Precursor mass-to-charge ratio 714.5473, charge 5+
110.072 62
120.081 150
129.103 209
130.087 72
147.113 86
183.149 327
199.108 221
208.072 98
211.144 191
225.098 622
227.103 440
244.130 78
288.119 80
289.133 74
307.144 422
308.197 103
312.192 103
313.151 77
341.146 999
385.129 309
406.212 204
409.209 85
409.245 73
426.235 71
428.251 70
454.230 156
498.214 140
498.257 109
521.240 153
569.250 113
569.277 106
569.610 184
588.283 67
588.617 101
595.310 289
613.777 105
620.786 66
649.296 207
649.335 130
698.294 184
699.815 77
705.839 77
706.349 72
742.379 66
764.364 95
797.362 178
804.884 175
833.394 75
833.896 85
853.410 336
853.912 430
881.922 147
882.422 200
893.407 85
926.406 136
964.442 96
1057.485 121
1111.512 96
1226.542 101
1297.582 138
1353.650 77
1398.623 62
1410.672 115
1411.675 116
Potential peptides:
* SHC(cam)IAEVEK(cam)DAIPENLPPLTADFAEDKDVC(cam)K - 0.40
* SHC(cam)IAEVEKDAIPE(cam)NLPPLTADFAEDKDVC(cam)K - 0.05
* something else - 0.55
Neutral mass: 3567.700 Da
What each peak is, assuming the first:
ion	m/z
imm(H)	110.072
imm(F)	120.081
y1-18	129.103
y1-17	130.087
y1	147.113
int(IP-28)	183.149
int(PE-28)	199.108
int(IP)	211.144
b2	225.098
int(PE)	227.103
int(DK)	244.130
int(TAD)	288.119
y2-18	289.133
y2	307.144
int(LPP)	308.197
int(PLT)	312.192
int(PEN)	341.146
b3	385.129
y3	406.212
int(PPLT)	409.245
int(IPEN)	454.230
b4	498.214
int(PLTAD)	498.257
y4	521.240
b5	569.250
y15^3+	569.277
y15^3+ M+1	569.610
int(PPLTAD)	595.310
b10^2+	613.777
b11^2+	649.296
y5	649.335
b6	698.294
y12^2+	699.815
b12^2+	705.839
y6	764.364
b7	797.362
y14^2+	804.884
y15^2+	853.410
y15^2+ M+1	853.912
y7	893.407
b8	926.406
y8	964.442
b9	1111.512
b10	1226.542
b11	1297.582
y12	1398.623
b12	1410.672
b12 M+1	1411.675

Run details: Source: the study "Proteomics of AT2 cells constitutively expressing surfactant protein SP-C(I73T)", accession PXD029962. In terms of species, the sample is from Mus musculus. The sample: strain: C57BL/6J; material: isolated lung alveolar type 2 cells; genotype: wild type (WT/CreERT). The proteins underwent trypsin digestion. The spectra come from Q Exactive HF, and fragmentation was by HCD.